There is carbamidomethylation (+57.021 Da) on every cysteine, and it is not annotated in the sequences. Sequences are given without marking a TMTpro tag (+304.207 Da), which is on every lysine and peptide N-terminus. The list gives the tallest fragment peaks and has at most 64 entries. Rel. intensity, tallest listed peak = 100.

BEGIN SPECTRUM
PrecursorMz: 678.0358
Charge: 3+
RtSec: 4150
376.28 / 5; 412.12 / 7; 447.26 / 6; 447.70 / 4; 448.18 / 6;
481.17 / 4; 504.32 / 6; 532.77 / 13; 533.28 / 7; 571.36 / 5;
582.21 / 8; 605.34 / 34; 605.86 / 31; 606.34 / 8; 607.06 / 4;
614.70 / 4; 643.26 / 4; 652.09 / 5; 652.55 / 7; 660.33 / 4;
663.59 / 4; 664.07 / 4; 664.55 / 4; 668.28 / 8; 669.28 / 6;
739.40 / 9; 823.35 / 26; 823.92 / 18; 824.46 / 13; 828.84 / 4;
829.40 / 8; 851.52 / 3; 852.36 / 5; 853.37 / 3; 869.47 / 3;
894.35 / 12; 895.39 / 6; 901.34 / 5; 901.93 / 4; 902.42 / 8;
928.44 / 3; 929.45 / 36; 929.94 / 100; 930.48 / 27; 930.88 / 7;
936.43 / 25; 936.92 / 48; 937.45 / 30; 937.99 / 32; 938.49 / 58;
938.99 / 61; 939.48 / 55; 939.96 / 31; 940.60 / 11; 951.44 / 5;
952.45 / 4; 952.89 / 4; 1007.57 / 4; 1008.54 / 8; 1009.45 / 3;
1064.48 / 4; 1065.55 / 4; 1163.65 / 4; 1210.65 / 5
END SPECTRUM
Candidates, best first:
1. AACTDAIGVLAAARPDR | 99%
Modified residues: only the fixed ones; Monoisotopic mass: 2031.0856 Da; Intensity explained: 30%; Bonds covered: 8 of 16; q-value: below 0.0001; Organism: Streptomyces formicae; Observed mass: 2031.086 Da; Residues whose order the peaks leave open: C3-D5, I7-G8, L10-R14, P15-D16
Peak assignments: 376.28 b(1); 447.26 b(2); 532.77 b(8)++; 582.21 b(9)++; 605.34 y(12)++; 668.28 y(6)-NH3; 739.40 y(7)-NH3; 823.35 b(5); 823.92 b(14)++; 829.40 y(16)++; 869.47 y(8); 894.35 b(6); 895.39 b(6) 13C; 929.94 b(16)++; 1064.48 b(8); 1163.65 b(9)

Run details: Sample origin: Streptomyces formicae. Sample details: material: whole-cell biomass; medium: SFM agar; time: 5 days growth. Cleaved with trypsin. Acquisition: CID on Orbitrap Eclipse. Low-resolution MS/MS; allow 0.5 m/z on fragment masses.